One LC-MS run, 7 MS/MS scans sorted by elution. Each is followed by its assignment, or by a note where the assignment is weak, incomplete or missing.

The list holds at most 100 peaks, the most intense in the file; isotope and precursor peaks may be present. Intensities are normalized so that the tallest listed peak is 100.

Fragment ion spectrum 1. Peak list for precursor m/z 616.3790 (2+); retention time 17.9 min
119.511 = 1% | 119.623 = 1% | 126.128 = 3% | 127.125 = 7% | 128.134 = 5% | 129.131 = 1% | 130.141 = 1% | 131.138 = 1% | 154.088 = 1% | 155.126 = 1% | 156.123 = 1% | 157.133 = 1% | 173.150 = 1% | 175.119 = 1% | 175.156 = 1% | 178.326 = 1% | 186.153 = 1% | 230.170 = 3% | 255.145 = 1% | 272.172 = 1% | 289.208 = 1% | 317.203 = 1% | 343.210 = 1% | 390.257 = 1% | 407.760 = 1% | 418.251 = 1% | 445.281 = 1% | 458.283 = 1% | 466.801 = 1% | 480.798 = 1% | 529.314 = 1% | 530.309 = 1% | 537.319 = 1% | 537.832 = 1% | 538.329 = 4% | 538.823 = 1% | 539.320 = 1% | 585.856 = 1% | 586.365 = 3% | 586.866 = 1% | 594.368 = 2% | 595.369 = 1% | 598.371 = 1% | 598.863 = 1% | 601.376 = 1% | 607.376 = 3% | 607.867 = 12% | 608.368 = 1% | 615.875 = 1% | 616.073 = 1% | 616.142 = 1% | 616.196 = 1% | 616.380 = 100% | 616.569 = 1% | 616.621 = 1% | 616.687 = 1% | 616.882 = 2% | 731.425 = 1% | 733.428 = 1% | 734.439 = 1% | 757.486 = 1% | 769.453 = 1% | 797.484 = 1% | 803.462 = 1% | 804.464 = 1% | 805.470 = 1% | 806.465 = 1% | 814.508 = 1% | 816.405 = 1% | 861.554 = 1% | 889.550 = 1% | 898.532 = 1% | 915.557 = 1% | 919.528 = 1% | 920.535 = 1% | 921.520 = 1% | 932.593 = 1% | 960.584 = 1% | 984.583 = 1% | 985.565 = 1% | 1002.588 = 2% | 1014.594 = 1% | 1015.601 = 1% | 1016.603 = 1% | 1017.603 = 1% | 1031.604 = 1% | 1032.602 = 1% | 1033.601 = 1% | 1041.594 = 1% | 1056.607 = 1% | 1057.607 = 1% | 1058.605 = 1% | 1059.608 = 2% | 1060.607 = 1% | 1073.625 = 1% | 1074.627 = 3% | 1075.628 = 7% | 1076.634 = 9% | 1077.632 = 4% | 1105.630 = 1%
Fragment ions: 175.119 -> y1 +R; 272.172 -> y2 +P; 343.210 -> y3 +A; 757.486 -> y5 +GK[TMT6plex]; 814.508 -> y6 +G; 407.760 -> y6++; 915.557 -> y7 +T; 458.283 -> y7++; 317.203 -> b1 +[TMT6plex]-S; 418.251 -> b2 +T; 889.550 -> b5 +GGK[TMT6plex]; 445.281 -> b5++; 960.584 -> b6 +A; 480.798 -> b6++; 255.145 -> y2-NH3; 797.484 -> y6-NH3; 898.532 -> y7-NH3; 289.208 -> a1; 390.257 -> a2; 861.554 -> a5; 932.593 -> a6; 607.376 -> precursor-H2O++; 607.867 -> precursor-NH3++; 616.380 -> precursor++; 230.170 -> tag ion; 126.128 -> reporter; 127.125 -> reporter; 128.134 -> reporter; 129.131 -> reporter; 130.141 -> reporter; 131.138 -> reporter; 608.368 -> precursor-NH3++ isotope
Potential peptides: {"[TMT6plex]-STGGK[TMT6plex]APR": "99%"}
Modifications: a TMT 6/10/11-plex tag on the N-terminus and a TMT 6/10/11-plex tag on K5
Bond coverage: 6 of 7

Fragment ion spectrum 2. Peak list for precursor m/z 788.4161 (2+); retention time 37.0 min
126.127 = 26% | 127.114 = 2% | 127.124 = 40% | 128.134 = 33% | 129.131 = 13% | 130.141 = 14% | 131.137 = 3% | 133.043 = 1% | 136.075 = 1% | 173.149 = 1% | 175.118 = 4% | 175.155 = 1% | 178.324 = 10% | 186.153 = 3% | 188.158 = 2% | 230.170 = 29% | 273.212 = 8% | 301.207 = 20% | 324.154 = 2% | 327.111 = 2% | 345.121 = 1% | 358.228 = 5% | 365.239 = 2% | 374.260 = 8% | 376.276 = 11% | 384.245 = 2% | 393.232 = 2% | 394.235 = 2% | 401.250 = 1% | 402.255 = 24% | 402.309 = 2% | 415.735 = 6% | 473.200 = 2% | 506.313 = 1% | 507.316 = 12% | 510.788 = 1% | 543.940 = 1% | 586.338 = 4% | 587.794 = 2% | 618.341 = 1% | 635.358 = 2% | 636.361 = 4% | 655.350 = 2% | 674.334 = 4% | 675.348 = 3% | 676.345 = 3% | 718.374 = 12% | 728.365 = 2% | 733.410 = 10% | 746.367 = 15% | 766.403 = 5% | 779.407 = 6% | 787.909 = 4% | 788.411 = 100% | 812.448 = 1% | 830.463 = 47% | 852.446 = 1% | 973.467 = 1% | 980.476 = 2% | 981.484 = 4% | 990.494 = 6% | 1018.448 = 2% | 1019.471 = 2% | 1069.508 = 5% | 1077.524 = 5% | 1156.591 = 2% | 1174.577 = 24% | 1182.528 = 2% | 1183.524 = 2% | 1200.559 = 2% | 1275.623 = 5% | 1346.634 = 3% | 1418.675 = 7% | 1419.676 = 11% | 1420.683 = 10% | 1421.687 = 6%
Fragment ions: 376.276 -> y1 +K[TMT6plex]; 507.316 -> y2 +M; 636.361 -> y3 +E; 733.410 -> y4 +P; 830.463 -> y5 +P; 415.735 -> y5++; 990.494 -> y6 +C[Carbamidomethyl]; 1077.524 -> y7 +S; 1174.577 -> y8 +P; 587.794 -> y8++; 1275.623 -> y9 +T; 301.207 -> b1 +[TMT6plex]-A; 402.255 -> b2 +T; 586.338 -> b4 +PS; 746.367 -> b5 +C[Carbamidomethyl]; 1069.508 -> b8 +PPE; 1200.559 -> b9 +M; 618.341 -> y3-H2O; 812.448 -> y5-H2O; 973.467 -> y6-NH3; 384.245 -> b2-H2O; 728.365 -> b5-H2O; 273.212 -> a1; 374.260 -> a2; 718.374 -> a5; 779.407 -> precursor-H2O++; 788.411 -> precursor++; 324.154 -> int. PPE; 327.111 -> int. PSC[Carbamidomethyl]-H2O; 345.121 -> int. PSC[Carbamidomethyl]; 133.043 -> imm C(cam); 230.170 -> tag ion; 126.127 -> reporter; 127.124 -> reporter; 128.134 -> reporter; 129.131 -> reporter; 130.141 -> reporter; 131.137 -> reporter
Potential peptides: {"[TMT6plex]-ATPSC[Carbamidomethyl]PPEMK[TMT6plex]": "99%"}
Modifications: a TMT 6/10/11-plex tag on the N-terminus, carbamidomethylation on C5 and a TMT 6/10/11-plex tag on K10
Bond coverage: 9 of 9

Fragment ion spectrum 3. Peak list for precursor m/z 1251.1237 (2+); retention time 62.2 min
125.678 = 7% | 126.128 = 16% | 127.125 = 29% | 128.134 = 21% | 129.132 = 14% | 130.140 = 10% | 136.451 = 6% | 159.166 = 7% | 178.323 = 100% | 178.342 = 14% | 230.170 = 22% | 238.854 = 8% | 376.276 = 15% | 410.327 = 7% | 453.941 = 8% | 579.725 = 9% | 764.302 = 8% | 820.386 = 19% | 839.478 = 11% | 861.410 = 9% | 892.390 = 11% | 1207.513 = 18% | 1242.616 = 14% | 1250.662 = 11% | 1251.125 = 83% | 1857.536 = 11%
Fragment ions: 376.276 -> y1 +K[TMT6plex]; 839.478 -> y5; 820.386 -> b6; 1207.513 -> b10; 1242.616 -> precursor-NH3++; 1251.125 -> precursor++; 230.170 -> tag ion; 126.128 -> reporter; 127.125 -> reporter; 128.134 -> reporter; 129.132 -> reporter; 130.140 -> reporter
Potential peptides: {"[TMT6plex]-SSSAEESGQDVLENTFSQK[TMT6plex]": "60%"}

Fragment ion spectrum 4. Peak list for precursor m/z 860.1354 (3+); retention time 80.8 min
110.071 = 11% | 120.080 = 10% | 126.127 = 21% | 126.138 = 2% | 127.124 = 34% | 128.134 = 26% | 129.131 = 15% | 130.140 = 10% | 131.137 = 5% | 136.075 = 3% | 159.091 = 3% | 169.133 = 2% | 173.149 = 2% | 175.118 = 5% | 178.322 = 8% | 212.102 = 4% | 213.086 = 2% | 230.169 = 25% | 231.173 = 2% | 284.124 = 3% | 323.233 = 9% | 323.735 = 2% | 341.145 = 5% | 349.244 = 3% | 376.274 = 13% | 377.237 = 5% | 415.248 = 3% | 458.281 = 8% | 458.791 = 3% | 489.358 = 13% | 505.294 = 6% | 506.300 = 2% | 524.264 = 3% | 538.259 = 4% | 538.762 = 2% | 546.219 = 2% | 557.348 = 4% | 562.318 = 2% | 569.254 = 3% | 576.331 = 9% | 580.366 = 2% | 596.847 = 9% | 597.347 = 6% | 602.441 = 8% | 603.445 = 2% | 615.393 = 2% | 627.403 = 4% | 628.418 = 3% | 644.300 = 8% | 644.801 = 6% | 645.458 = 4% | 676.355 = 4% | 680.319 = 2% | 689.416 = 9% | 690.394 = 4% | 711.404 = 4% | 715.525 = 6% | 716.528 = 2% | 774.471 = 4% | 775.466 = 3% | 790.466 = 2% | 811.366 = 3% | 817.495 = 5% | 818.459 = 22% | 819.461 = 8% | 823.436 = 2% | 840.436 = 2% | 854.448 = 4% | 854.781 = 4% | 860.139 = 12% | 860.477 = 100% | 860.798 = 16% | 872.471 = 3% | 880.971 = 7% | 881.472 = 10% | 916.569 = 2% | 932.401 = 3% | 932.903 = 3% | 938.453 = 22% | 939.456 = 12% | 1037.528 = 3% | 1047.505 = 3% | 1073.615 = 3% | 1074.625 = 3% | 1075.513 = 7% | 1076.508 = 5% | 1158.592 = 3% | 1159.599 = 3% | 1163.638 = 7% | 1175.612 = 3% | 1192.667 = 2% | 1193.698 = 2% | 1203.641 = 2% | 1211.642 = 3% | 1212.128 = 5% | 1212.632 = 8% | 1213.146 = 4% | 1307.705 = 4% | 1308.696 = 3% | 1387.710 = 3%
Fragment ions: 175.118 -> y1 +R; 645.458 -> y3 +K[TMT6plex]I; 323.233 -> y3++; 916.569 -> y6 +VGD; 458.791 -> y6++; 596.847 -> y8++ +FE; 1307.705 -> y9 +D; 880.971 -> y13++; 377.237 -> b1 +[TMT6plex]-F; 505.294 -> b2 +Q; 576.331 -> b3 +A; 689.416 -> b4 +L; 818.459 -> b5 +E; 1158.592 -> b8 +PNE; 823.436 -> y12-H2O++; 349.244 -> a1; 790.466 -> a5; 854.448 -> precursor-NH3+++; 341.145 -> int. EPN; 569.254 -> int. PNELD; 120.080 -> imm F; 230.169 -> tag ion; 126.127 -> reporter; 127.124 -> reporter; 128.134 -> reporter; 129.131 -> reporter; 130.140 -> reporter; 131.137 -> reporter; 231.173 -> tag ion isotope; 323.735 -> y3++ isotope; 506.300 -> b2 isotope; 597.347 -> y8++ isotope; 819.461 -> b5 isotope; 854.781 -> precursor-NH3+++ isotope; 881.472 -> y13++ isotope; 1159.599 -> b8 isotope
Potential peptides: {"[TMT6plex]-FQALEPNELDFEVGDK[TMT6plex]IR": "99%"}
Modifications: a TMT 6/10/11-plex tag on the N-terminus and a TMT 6/10/11-plex tag on K16
Bond coverage: 11 of 17
Probably mixed in: [TMT6plex]-GQFNFDHPDAFDNELILK[TMT6plex], charge 3, m/z 860.11; its peaks: 376.274 -> y1; 415.248 -> b2; 489.358 -> y2; 562.318 -> b3; 602.441 -> y3; 676.355 -> b4; 715.525 -> y4; 938.453 -> b6; 1075.513 -> b7

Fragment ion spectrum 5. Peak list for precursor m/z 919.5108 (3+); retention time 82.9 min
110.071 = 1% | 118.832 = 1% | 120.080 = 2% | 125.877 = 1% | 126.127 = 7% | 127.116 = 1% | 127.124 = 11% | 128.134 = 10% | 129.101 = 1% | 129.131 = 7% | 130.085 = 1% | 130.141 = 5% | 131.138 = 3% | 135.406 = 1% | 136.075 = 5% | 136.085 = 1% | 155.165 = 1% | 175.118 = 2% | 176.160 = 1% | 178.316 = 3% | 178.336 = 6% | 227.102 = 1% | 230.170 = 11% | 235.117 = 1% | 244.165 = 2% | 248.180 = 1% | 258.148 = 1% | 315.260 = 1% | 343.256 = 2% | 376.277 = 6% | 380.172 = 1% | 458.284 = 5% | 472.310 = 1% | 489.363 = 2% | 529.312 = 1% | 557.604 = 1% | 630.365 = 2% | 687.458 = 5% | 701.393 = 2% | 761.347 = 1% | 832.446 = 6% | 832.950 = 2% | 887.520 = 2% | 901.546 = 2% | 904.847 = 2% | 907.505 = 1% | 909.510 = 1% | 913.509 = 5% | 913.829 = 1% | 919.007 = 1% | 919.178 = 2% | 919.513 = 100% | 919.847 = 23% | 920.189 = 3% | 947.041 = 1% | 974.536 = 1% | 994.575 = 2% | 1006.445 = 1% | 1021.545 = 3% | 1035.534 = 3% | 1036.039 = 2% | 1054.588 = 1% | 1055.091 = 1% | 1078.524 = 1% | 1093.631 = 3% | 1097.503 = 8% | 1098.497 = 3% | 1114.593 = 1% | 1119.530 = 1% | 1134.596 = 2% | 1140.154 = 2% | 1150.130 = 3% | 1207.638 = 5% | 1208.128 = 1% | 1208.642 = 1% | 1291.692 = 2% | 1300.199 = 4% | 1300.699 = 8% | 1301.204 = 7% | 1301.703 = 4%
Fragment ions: 376.277 -> y1 +K[TMT6plex]; 489.363 -> y2 +I; 687.458 -> y4 +PT; 994.575 -> y7 +SGY; 1093.631 -> y8 +V; 1114.593 -> y19++; 1150.130 -> y20++ +A; 1207.638 -> y21++ +D; 343.256 -> b1 +[TMT6plex]-I; 458.284 -> b2 +D; 529.312 -> b3 +A; 630.365 -> b4 +T; 974.536 -> b8; 701.393 -> b12++; 832.446 -> b14++ +FD; 1035.534 -> b18++; 1134.596 -> b20++ +PT; 315.260 -> a1; 913.509 -> precursor-H2O+++; 913.829 -> precursor-NH3+++; 919.513 -> precursor+++; 120.080 -> imm F; 136.075 -> imm Y; 230.170 -> tag ion; 126.127 -> reporter; 127.124 -> reporter; 128.134 -> reporter; 129.131 -> reporter; 130.141 -> reporter; 131.138 -> reporter; 832.950 -> b14++ isotope; 919.847 -> precursor+++ isotope; 920.189 -> precursor+++ 2nd isotope; 1036.039 -> b18++ isotope
Potential peptides: {"[TMT6plex]-IDATSASVLASRFDVSGYPTIK[TMT6plex]": "99%"}
Modifications: a TMT 6/10/11-plex tag on the N-terminus and a TMT 6/10/11-plex tag on K22
Bond coverage: 11 of 21

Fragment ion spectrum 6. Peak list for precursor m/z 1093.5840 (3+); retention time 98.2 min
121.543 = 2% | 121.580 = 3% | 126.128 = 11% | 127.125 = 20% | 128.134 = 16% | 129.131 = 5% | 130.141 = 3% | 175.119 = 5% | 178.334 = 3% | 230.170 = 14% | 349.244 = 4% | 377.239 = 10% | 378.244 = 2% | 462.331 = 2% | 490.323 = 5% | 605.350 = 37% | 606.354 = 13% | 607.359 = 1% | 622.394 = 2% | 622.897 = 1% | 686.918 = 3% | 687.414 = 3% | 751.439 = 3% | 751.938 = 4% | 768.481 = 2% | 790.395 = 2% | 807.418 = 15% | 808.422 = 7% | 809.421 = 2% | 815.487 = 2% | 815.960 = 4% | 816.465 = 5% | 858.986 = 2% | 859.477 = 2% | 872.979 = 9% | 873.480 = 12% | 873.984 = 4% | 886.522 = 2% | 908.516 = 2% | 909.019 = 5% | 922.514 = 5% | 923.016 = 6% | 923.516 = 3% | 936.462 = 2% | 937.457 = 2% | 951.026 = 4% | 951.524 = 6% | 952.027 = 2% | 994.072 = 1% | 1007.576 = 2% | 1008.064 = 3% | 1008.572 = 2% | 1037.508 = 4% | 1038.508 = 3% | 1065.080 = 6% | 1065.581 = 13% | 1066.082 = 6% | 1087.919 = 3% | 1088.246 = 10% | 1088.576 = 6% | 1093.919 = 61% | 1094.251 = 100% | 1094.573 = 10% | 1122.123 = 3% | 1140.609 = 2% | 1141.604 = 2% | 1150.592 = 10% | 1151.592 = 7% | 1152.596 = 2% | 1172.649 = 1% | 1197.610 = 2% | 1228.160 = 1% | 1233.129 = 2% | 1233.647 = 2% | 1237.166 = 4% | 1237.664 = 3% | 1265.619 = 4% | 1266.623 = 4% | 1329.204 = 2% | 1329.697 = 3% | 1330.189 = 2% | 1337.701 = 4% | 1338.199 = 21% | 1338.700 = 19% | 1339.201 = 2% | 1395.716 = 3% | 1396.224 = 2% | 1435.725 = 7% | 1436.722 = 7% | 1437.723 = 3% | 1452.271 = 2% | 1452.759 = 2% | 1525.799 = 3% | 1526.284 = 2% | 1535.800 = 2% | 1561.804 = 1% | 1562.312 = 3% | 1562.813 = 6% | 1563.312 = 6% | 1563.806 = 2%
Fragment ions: 175.119 -> y1 +R; 807.418 -> y6; 936.462 -> y7 +E; 1037.508 -> y8 +T; 1150.592 -> y9 +I; 1265.619 -> y10 +D; 1435.725 -> y12 +GI; 1337.701 -> y21++; 377.239 -> b1 +[TMT6plex]-F; 490.323 -> b2 +I; 605.350 -> b3 +D; 815.487 -> b5 +PL; 886.522 -> b6 +A; 622.394 -> b7++ +K[TMT6plex]; 686.918 -> b8++ +E; 751.439 -> b9++ +E; 815.960 -> b10++ +E; 872.979 -> b11++ +N; 922.514 -> b12++ +V; 951.026 -> b13++ +G; 1007.576 -> b14++ +I; 1065.080 -> b15++ +D; 790.395 -> y6-NH3; 1228.160 -> b18-NH3++; 349.244 -> a1; 462.331 -> a2; 768.481 -> int. PLAK[TMT6plex]E; 230.170 -> tag ion; 126.128 -> reporter; 127.125 -> reporter; 128.134 -> reporter; 129.131 -> reporter; 130.141 -> reporter; 378.244 -> b1 isotope; 606.354 -> b3 isotope; 607.359 -> b3 2nd isotope; 622.897 -> b7++ isotope; 687.414 -> b8++ isotope; 751.938 -> b9++ isotope; 808.422 -> y6 isotope; 809.421 -> y6 2nd isotope; 816.465 -> b10++ isotope; 873.480 -> b11++ isotope; 873.984 -> b11++ 2nd isotope; 923.016 -> b12++ isotope; 923.516 -> b12++ 2nd isotope; 937.457 -> y7 isotope; 951.524 -> b13++ isotope; 952.027 -> b13++ 2nd isotope; 1038.508 -> y8 isotope; 1065.581 -> b15++ isotope; 1066.082 -> b15++ 2nd isotope; 1151.592 -> y9 isotope; 1152.596 -> y9 2nd isotope; 1266.623 -> y10 isotope; 1436.722 -> y12 isotope; 1437.723 -> y12 2nd isotope
Potential peptides: {"[TMT6plex]-FIDPLAK[TMT6plex]EEENVGIDITEPLYMQR": "99%"}
Modifications: a TMT 6/10/11-plex tag on the N-terminus and a TMT 6/10/11-plex tag on K7
Bond coverage: 18 of 23

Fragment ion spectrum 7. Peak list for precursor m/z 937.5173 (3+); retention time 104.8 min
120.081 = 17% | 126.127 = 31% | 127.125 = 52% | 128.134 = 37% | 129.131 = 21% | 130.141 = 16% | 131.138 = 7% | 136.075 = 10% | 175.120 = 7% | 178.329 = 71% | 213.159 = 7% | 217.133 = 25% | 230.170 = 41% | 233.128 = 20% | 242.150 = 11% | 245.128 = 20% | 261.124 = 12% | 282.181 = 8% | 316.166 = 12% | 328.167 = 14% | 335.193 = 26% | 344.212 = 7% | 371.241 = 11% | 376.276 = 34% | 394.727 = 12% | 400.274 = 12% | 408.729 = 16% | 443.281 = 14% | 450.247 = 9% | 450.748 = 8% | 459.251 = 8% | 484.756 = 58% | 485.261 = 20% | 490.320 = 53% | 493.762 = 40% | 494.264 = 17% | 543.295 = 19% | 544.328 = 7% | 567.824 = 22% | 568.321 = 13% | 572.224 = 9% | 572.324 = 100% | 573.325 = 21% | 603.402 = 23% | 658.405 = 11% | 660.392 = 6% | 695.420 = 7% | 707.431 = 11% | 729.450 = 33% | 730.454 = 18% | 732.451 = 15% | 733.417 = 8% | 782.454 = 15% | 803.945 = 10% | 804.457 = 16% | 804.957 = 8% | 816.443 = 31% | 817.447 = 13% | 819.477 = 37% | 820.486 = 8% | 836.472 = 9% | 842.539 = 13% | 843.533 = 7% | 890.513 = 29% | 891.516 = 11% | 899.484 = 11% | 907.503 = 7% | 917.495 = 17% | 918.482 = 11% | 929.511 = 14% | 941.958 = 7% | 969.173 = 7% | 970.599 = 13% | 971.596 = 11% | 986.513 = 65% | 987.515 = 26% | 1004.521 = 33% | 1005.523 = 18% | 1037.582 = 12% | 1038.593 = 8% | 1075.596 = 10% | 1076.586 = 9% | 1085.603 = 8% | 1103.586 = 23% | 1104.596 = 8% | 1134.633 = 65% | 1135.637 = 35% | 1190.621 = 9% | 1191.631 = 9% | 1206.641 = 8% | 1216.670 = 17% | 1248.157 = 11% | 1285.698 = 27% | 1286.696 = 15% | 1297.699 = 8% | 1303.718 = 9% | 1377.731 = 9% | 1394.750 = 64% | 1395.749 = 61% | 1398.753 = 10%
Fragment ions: 376.276 -> y1 +K[TMT6plex]; 490.320 -> y2 +N; 603.402 -> y3 +I; 732.451 -> y4 +E; 819.477 -> y5 +S; 890.513 -> y6 +A; 1037.582 -> y7 +F; 1134.633 -> y8 +P; 567.824 -> y8++; 1297.699 -> y9 +Y; 1394.750 -> y10 +P; 344.212 -> b1 +[TMT6plex]-N; 443.281 -> b2 +V; 572.324 -> b3 +E; 816.443 -> b5 +PF; 917.495 -> b6 +T; 1004.521 -> b7 +S; 1103.586 -> b8 +V; 1216.670 -> b9 +L; 1303.718 -> b10 +S; 1377.731 -> y10-NH3; 899.484 -> b6-H2O; 986.513 -> b7-H2O; 1285.698 -> b10-H2O; 544.328 -> a3; 1075.596 -> a8; 213.159 -> int. VL; 217.133 -> int. PF-CO; 233.128 -> int. PY-CO; 245.128 -> int. PF; 261.124 -> int. PY; 316.166 -> int. PFA; 120.081 -> imm F; 136.075 -> imm Y; 230.170 -> tag ion; 126.127 -> reporter; 127.125 -> reporter; 128.134 -> reporter; 129.131 -> reporter; 130.141 -> reporter; 131.138 -> reporter; 568.321 -> y8++ isotope; 573.325 -> b3 isotope; 817.447 -> b5 isotope; 820.486 -> y5 isotope; 891.516 -> y6 isotope; 987.515 -> b7-H2O isotope; 1005.523 -> b7 isotope; 1038.593 -> y7 isotope; 1104.596 -> b8 isotope; 1135.637 -> y8 isotope; 1286.696 -> b10-H2O isotope; 1395.749 -> y10 isotope
Potential peptides: {"[TMT6plex]-NVEPFTSVLSLPYPFASEINK[TMT6plex]": "99%"}
Modifications: a TMT 6/10/11-plex tag on the N-terminus and a TMT 6/10/11-plex tag on K21
Bond coverage: 19 of 20

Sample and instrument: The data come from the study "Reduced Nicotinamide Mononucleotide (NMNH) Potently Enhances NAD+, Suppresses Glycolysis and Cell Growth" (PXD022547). Derived from Homo sapiens. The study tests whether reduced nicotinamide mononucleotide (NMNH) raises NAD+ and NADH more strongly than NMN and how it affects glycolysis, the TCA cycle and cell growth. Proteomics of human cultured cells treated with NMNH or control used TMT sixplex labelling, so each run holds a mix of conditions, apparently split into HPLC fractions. Experimental condition: material: cultured cells. The sample was digested using trypsin. Recorded with HCD fragmentation (instrument: Orbitrap Fusion Lumos).